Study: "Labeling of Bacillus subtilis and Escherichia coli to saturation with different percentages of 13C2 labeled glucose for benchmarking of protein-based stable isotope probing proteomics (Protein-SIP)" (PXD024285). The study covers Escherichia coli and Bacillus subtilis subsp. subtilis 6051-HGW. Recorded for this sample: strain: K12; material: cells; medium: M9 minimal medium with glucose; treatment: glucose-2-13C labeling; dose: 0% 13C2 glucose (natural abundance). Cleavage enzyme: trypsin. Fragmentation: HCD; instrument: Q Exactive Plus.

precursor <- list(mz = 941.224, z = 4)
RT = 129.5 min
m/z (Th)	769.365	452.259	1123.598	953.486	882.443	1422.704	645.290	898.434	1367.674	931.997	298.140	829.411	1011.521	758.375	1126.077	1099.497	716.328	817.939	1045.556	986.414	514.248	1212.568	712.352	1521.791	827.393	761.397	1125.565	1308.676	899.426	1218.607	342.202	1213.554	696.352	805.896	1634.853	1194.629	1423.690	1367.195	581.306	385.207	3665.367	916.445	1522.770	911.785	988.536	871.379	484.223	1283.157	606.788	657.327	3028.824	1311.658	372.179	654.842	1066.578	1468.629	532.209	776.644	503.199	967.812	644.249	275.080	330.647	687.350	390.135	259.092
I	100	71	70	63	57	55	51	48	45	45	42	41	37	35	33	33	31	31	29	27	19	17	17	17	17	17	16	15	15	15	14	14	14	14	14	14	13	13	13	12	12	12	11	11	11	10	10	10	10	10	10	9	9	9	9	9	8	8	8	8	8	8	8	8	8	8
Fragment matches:
int(EE) 259.092
int(C(cam)N) 275.080
int(PAE) 298.140
int(IDI) 342.202
int(IEE) 372.179
b4 385.207
int(EEM) 390.135
y4 452.259
b5 514.248
y5 581.306
int(PAEWC(cam)) 644.249
b6 645.290
y13^2+ 654.842
y6 712.352
b7 758.375
y15^2+ 761.397
y7 769.365
y16^2+ 817.939
b8 829.411
y8 882.443
b9-H2O 898.434
y25^3+ 911.785
b9 916.445
y18^2+ 931.997
y9 953.486
y19^2+ 988.536
b10-H2O 1011.521
y20^2+ 1045.556
y10 1066.578
y11 1123.598
y21^2+ 1125.565
y12 1194.629
y22^2+ 1218.607
y23^2+ 1283.157
y13 1308.676
y25^2+ 1367.195
y14 1422.704
y15 1521.791
y16 1634.853
Best hit: AAIEEMLASLPAEWC(cam)NIDILVNNAGLALGMEPAHK - firm
Formula: C165H265N43O51S3
Organism: Escherichia coli
Neutral mass: 3760.867 Da
Order not fixed by the main ion series: A1-E4, P11-A12, D18-I19, P32-K35